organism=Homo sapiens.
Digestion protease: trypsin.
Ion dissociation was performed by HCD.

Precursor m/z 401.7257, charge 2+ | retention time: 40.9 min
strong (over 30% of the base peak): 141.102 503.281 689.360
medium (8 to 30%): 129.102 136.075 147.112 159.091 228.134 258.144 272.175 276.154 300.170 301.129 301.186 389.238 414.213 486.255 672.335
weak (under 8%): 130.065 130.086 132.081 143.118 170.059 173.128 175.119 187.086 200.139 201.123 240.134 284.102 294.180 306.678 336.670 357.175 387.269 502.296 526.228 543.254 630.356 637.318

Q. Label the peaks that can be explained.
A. 147.112 (y_1 +K), 276.154 (y_2 +E), 389.238 (y_3 +L), 503.281 (y_4 +N), 689.360 (y_5 +W), 300.170 (b_2 +IW), 414.213 (b_3 +N), 129.102 (y_1-H2O), 130.086 (y_1-NH3), 258.144 (y_2-H2O), 486.255 (y_4-NH3), 672.335 (y_5-NH3), 336.670 (y_5-NH3^2), 272.175 (a_2), 200.139 (internal NL-CO), 228.134 (internal NL), 301.129 (internal WN), 357.175 (internal NLE), 543.254 (internal WNLE), 159.091 (W immonium)

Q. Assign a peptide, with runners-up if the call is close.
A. IWNLEK (near certain, 99%)